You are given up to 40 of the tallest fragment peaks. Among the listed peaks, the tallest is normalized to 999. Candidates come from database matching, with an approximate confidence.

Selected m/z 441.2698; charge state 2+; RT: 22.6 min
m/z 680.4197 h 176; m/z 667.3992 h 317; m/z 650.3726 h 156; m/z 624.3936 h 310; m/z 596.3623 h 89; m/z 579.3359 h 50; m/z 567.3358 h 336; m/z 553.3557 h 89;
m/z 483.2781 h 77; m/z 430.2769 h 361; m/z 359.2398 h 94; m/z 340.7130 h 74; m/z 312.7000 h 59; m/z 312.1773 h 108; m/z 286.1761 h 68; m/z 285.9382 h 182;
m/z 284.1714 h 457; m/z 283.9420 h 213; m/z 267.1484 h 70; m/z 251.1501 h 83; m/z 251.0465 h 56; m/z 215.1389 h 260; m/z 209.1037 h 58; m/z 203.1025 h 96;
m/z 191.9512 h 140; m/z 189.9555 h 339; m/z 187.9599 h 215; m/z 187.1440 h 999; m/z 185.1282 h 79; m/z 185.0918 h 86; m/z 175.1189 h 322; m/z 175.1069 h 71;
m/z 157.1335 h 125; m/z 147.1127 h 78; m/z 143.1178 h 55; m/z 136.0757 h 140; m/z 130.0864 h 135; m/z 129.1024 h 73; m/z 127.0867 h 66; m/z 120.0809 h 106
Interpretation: TLALK[+43.0058]HR
Reliability: 90%
Mods: carbamylation on K5
Mass error: +0.9 ppm
Bonds covered: 5 of 6
Protein: Cilia- and flagella-associated protein 52 (PTSG_08270, F2UIH6)
Protein's organism: Salpingoeca rosetta
Measured neutral mass: 880.525 Da
Marked peaks: 175.1189 [y1+]; 312.1773 [y2+]; 483.2781 [y3+]; 596.3623 [y4+]; 667.3992 [y5+]; 215.1389 [b2+]; 286.1761 [b3+]; 579.3359 [y4-NH3+]; 650.3726 [y5-NH3+]; 187.1440 [a2+]

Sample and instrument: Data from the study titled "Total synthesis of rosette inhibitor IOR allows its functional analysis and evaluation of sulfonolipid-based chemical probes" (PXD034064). The protein sample was treated with trypsin for digestion.